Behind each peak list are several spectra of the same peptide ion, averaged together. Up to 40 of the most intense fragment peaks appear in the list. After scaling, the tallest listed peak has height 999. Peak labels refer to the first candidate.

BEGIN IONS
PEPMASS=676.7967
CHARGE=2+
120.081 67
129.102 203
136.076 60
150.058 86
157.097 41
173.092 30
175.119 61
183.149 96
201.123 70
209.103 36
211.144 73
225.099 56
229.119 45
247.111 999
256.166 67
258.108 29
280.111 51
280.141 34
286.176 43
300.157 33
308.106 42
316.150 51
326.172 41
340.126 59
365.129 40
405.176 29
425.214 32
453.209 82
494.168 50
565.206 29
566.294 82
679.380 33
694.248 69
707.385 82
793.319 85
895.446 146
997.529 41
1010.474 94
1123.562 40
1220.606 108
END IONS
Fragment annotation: 247.111: y2, 150.058: y1, 793.319: b7, 201.123: int. EV-CO, 694.248: b6, 120.081: imm(F), 280.111: a2, 494.168: b4, 229.119: int. EV, 308.106: b2, 365.129: b3, 300.157: int. AEV, 258.108: int. GEA, 565.206: b5, 405.176: int. FGEA
Peptide: C[Carbamidomethyl]FGEAEVIAEPM (confidence 99%)
Elemental formula: C58H89N13O20S2; Bond coverage: 8 of 11; Source protein: Pyrroline-5-carboxylate reductase (proC, P0A9L8); Location: 153-164

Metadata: Taxonomy: Escherichia coli. Note that fragmentation was by HCD.